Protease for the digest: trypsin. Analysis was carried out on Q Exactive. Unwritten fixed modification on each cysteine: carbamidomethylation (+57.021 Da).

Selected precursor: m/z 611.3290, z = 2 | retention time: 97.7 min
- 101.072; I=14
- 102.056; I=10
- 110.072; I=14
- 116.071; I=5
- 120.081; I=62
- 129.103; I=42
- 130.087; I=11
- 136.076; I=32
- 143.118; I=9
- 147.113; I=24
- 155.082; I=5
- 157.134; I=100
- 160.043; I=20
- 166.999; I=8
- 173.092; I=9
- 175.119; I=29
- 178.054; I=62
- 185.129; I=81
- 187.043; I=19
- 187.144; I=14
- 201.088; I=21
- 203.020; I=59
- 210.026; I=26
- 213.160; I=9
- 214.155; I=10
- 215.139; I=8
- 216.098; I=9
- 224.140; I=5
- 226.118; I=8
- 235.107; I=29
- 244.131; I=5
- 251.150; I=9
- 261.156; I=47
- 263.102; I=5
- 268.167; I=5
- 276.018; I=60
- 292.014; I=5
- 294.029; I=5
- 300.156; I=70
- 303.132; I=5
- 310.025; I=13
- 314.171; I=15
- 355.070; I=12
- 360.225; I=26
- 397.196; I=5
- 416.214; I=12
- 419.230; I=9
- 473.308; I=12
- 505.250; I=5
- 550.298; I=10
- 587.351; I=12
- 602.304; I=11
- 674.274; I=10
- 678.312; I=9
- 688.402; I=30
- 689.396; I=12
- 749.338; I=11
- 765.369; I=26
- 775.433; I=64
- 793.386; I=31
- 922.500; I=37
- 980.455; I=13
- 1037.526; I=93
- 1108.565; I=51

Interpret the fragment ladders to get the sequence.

Precursor (2+) at m/z 611.3290: neutral mass 1220.643 Da.

In the y series, reading runs from the C-terminus and begins at water plus a proton (19.018):
y1 147.113: +128.095 = K
y2 261.156: +114.043 = N
y3 360.225: +99.069 = V
y4 473.308: +113.083 = L/I
y5 587.351: +114.043 = N
y6 688.402: +101.051 = T
y7 775.433: +87.031 = S
y8 922.500: +147.067 = F
y9 1037.526: +115.026 = D
y10 1108.565: +71.039 = A
What is left from the last y ion to MH+: 113.09 = L/I

Take a proton (1.007) as the start and read the b series from the N-terminus:
b2 185.129: +184.122 = a gap (could be A + L/I, in either order)
b3 300.156: +115.027 = D

Peptide: IADFSTNLVNK | calculated mass: 1220.640 Da. The steps do not tell L from I, so the letters chosen there are not shown by the ladders.

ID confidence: high
Assignments:
  120.081 imm F
  129.103 y1-H2O
  130.087 y1-NH3
  147.113 y1
  157.134 a2
  185.129 b2
  213.160 LV internal
  216.098 TN internal
  235.107 FS internal
  244.131 y2-NH3
  261.156 y2
  263.102 DF internal
  300.156 b3
  303.132 STN internal
  360.225 y3
  416.214 STNL internal
  473.308 y4
  587.351 y5
  688.402 y6
  775.433 y7
  922.500 y8
  1037.526 y9
  1108.565 y10